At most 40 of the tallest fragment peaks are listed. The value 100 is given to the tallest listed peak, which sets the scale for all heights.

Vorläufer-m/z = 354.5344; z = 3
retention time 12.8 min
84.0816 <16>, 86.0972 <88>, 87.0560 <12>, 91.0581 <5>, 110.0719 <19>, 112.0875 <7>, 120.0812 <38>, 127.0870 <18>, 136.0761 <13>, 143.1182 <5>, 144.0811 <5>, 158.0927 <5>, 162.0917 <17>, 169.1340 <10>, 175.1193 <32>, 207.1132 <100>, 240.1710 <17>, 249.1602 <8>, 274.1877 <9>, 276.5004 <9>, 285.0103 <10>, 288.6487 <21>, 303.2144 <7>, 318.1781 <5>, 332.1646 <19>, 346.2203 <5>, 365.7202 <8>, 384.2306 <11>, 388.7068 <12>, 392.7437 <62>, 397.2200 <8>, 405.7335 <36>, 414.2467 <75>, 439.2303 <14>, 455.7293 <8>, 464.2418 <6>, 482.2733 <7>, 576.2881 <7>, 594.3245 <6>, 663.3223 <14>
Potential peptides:
* SFPVREK[Carbamyl]R, more likely than not
* [Carbamyl]-SFPVREKR, less likely
Measured neutral mass: 1060.581 Da
Assigned peaks for the leading candidate: y1 +R (175.12) | y2 +K[Carbamyl] (346.22) | y5 2+ +VRE (365.72) | y6 2+ +P (414.25) | y6 3+ (276.50) | b3 +SFP (332.16) | y1-NH3 (158.09) | y6-NH3 2+ (405.73) | a2 (207.11) | internal PVRE (482.27) | R-NH3 immonium (112.09) | F immonium (120.08)

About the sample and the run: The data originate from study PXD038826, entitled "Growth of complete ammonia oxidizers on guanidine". Sample origin: Candidatus Nitrospira inopinata. Proteolysis: trypsin. The spectra come from Q Exactive HF, and fragmentation was by HCD.